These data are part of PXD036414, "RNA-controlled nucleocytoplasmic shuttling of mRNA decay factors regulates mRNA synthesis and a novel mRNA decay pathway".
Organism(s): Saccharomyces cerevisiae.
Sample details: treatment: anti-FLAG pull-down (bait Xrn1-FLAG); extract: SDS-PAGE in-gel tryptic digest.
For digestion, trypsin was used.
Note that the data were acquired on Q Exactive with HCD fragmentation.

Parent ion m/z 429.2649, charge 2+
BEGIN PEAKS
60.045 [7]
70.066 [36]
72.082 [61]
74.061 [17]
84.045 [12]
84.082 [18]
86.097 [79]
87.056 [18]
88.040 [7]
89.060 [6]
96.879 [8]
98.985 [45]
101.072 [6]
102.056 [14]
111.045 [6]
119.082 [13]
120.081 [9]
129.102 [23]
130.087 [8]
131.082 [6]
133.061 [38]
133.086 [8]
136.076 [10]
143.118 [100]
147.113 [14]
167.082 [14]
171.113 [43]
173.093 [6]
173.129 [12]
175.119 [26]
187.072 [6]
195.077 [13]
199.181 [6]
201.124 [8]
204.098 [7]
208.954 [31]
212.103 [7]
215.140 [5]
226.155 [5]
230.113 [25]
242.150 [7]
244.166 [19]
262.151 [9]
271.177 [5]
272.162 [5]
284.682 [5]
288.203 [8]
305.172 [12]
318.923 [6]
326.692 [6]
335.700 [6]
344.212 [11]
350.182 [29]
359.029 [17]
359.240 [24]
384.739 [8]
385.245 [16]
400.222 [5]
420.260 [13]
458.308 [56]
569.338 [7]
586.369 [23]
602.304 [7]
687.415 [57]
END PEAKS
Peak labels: 72.082 [imm V] | 74.061 [imm T] | 84.045 [imm Q-NH3] | 86.097 [imm L/I] | 101.072 [imm Q] | 143.118 [a2] | 171.113 [b2] | 173.129 [int VT-CO] | 175.119 [y1] | 201.124 [int VT] | 212.103 [int TQ-H2O] | 230.113 [int TQ] | 244.166 [a3] | 271.177 [y2-NH3] | 272.162 [b3] | 288.203 [y2] | 335.700 [y6-NH3^2+] | 344.212 [y6^2+] | 359.240 [y3] | 384.739 [y7-H2O^2+] | 400.222 [b4] | 420.260 [parent-H2O^2+] | 458.308 [y4] | 569.338 [y5-NH3] | 586.369 [y5] | 687.415 [y6]
Putative peptide: AVTQVAIR
Confidence: almost certain
Modifications: none; Chemical formula: C37H68N12O11; Calculated monoisotopic mass: 856.5131 Da; Error: +2.6 ppm; Matched intensity: 56%; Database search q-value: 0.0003; Organism: Saccharomyces cerevisiae